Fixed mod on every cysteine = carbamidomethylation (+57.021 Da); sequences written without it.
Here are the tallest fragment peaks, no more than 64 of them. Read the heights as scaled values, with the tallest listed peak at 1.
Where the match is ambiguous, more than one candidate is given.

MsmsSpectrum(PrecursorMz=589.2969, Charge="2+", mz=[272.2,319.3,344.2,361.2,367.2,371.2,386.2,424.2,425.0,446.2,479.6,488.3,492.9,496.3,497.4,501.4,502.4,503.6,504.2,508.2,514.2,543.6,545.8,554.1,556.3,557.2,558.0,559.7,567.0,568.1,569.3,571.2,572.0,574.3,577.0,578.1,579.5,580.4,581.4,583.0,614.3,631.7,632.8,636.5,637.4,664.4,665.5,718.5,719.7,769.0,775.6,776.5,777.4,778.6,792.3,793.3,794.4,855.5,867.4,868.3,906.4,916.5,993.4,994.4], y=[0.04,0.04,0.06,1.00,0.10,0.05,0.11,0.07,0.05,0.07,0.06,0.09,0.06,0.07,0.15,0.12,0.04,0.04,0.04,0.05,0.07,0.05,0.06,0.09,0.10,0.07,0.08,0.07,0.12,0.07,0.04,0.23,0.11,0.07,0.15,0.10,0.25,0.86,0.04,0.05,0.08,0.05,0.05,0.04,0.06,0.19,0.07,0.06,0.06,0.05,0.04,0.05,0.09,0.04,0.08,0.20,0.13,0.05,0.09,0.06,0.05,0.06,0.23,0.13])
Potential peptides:
1) IASIEYDPNR	near certain
Formula: C51H80N14O18
Theoretical neutral mass: 1176.5775 Da
Explained intensity: 37%
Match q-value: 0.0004
Measured neutral mass: 1176.579 Da
Fragment assignments: b4-H2O 367.2 | y3 386.2 | b5-H2O 496.3 | y8(2+) 497.4 | y4 501.4 | y4 M+1 502.4 | b5 514.2 | parent-H2O(2+) 580.4 | y5 664.4 | y5 M+1 665.5 | b7 792.3 | y6 793.3 | y6 M+1 794.4 | y7 906.4 | y8 993.4 | y8 M+1 994.4

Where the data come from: Origin (species): Ceratopteris richardii. The sample: run type: fraction series; material: frond extract; extract: native extract, size exclusion chromatography. The peptides result from digestion with trypsin. The instrument in this experiment was Orbitrap Fusion. Fragments were measured at unit resolution, so match them within 0.5 m/z.